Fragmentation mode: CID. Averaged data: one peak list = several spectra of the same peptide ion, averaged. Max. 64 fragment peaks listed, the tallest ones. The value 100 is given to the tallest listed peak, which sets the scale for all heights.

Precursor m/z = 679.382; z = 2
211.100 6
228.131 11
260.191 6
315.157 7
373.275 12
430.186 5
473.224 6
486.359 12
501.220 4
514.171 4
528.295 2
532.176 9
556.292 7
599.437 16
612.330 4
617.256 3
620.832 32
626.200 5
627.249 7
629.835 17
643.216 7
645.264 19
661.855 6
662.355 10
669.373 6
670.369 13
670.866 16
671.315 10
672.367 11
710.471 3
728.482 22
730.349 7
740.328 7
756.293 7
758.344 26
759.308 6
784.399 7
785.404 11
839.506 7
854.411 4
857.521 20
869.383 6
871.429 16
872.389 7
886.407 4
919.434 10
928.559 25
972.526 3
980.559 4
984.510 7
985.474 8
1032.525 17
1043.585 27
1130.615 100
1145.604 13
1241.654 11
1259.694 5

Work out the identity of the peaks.
260.191 [y2 +IK]; 373.275 [y3 +I]; 486.359 [y4 +L]; 599.437 [y5 +L]; 728.482 [y6 +E]; 857.521 [y7 +E]; 928.559 [y8 +A]; 1043.585 [y9 +D]; 1130.615 [y10 +S]; 629.835 [y11^2 +Q]; 228.131 [b2 +VQ]; 315.157 [b3 +S]; 430.186 [b4 +D]; 501.220 [b5 +A]; 759.308 [b7 +EE]; 872.389 [b8 +L]; 985.474 [b9 +L]; 710.471 [y6-H2O]; 839.506 [y7-H2O]; 1241.654 [y11-NH3]; 620.832 [y11-H2O^2]; 473.224 [a5]; 670.369 [parent-H2O^2]; 670.866 [parent-NH3^2]

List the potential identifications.
VQSDAEELLIIK
Conf.: 0.99

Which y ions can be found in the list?
y2, y3, y4, y5, y6, y7, y8, y9, y10 and y11.

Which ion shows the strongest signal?
The peak at m/z 1130.615 is y10: the last 10 residues (SDAEELLIIK), charge 1+.